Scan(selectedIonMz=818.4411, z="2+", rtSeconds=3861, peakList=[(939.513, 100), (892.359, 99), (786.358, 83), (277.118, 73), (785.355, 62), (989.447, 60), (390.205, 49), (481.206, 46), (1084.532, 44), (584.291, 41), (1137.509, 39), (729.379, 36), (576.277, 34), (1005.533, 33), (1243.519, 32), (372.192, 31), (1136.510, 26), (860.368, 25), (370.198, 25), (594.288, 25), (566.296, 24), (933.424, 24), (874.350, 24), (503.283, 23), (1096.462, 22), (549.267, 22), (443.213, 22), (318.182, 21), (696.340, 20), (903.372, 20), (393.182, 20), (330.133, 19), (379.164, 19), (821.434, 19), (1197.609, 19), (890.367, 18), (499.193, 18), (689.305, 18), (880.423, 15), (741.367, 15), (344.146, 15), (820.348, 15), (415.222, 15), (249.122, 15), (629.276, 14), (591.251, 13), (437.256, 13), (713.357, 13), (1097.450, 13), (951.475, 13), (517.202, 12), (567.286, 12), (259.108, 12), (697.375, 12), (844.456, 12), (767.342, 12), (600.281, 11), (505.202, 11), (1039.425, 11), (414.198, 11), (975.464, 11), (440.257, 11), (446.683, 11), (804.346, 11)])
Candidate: (ac)-LVDVDLPIPEPTASK
Certainty: 0.35
Other possibilities: something else (confidence 0.65)
Precursor neutral mass: 1634.868 Da
Peak labels: 370.198 = b3, 503.283 = y5, 584.291 = b5, 697.375 = b6, 729.379 = y7, 939.513 = y9

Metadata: The sample comes from Arabidopsis thaliana. The sample: extract: IgG bead affinity purification, in-gel tryptic digest. Digestion enzyme: trypsin. Spectra from maXis.